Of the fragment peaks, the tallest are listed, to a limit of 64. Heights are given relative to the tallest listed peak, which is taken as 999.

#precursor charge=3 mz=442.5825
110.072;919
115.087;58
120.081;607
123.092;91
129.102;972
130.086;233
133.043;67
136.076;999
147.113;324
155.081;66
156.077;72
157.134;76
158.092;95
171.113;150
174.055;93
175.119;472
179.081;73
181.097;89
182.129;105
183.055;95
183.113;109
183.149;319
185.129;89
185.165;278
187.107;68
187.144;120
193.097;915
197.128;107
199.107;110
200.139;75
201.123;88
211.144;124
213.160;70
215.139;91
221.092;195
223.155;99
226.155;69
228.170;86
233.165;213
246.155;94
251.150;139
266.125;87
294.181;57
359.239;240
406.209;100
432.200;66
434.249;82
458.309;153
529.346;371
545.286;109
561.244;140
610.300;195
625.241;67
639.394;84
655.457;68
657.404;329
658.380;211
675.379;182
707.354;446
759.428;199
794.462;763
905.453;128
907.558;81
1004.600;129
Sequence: GYTPLHQAVIAR [99%]
Modified residues: none
Molecular formula: C60H96N18O16
Intensity explained: 54%
Order not shown by the fragments: G1-Y2, P4-L5
Labelled peaks:
175.119 y1
246.155 y2
359.239 y3
458.309 y4
529.346 y5
657.404 y6
794.462 y7
1004.600 y9
221.092 b2
158.092 y1-NH3
193.097 a2
157.134 int IA-CO
171.113 int AV
181.097 int TP-H2O
183.149 int PL-CO
185.129 int IA
185.165 int VI-CO
199.107 int TP
211.144 int PL
213.160 int VI
223.155 int LH-CO
251.150 int LH
266.125 int HQ
110.072 imm H
136.076 imm Y

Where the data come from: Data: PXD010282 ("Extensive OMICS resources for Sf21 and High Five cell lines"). Species listed for the study: Spodoptera frugiperda and Trichoplusia ni. Sample conditions: strain: Sf21; material: cells; extract: tryptic peptides, high pH reversed-phase prefractionated; method: MaxQuant Andromeda peak list, HCD FTMS. The proteins had been digested by trypsin. Fragments with a clear isotope pattern were recalculated as singly charged ions.